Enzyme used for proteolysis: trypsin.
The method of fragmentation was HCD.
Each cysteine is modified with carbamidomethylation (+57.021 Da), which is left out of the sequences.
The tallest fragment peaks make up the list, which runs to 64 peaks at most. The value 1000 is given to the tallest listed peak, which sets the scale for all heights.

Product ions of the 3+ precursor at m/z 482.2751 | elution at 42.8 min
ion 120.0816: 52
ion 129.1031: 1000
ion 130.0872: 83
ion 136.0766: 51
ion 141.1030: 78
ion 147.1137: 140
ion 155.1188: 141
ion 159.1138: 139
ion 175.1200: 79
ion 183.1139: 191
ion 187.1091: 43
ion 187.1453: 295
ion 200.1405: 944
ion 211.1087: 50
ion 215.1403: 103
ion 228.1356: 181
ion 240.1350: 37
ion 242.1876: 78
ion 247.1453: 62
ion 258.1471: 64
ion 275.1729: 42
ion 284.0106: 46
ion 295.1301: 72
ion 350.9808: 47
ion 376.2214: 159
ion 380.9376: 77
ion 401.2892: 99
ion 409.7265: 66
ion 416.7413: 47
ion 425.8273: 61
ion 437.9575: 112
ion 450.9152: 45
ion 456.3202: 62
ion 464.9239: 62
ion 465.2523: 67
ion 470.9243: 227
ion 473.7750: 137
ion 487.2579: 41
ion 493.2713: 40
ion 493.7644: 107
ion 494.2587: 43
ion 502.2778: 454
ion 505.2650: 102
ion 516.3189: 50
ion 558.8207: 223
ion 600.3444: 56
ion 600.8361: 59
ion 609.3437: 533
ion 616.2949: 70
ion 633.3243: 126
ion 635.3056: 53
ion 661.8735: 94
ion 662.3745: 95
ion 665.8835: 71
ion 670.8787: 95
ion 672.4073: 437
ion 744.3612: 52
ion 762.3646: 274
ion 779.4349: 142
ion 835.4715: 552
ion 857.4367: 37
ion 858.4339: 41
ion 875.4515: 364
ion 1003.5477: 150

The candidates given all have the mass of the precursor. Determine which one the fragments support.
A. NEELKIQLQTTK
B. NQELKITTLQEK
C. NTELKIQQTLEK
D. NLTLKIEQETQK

Best fit: D
Count the b and y ions that match: 2 for A, 3 for B, 2 for C and 13 for D.

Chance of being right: 0.99
Explained peaks: 129.1031 -> y1-H2O+, 130.0872 -> y1-NH3+, 147.1137 -> y1+, 187.1453 -> int(LT-CO), 200.1405 -> a2+, 211.1087 -> b2-NH3+, 215.1403 -> int(LT), 228.1356 -> b2+, 242.1876 -> int(LK), 258.1471 -> y2-NH3+, 275.1729 -> y2+, 376.2214 -> y3+, 456.3202 -> int(LTLK), 487.2579 -> y4-H2O+, 493.2713 -> y8-H2O++, 493.7644 -> y8-NH3++, 502.2778 -> y8++, 505.2650 -> y4+, 558.8207 -> y9++, 600.3444 -> y10-H2O++, 600.8361 -> y10-NH3++, 609.3437 -> y10++, 616.2949 -> y5-NH3+, 633.3243 -> y5+, 665.8835 -> y11++, 744.3612 -> y6-H2O+, 762.3646 -> y6+, 857.4367 -> y7-H2O+, 858.4339 -> y7-H2O+ 13C, 875.4515 -> y7+, 1003.5477 -> y8+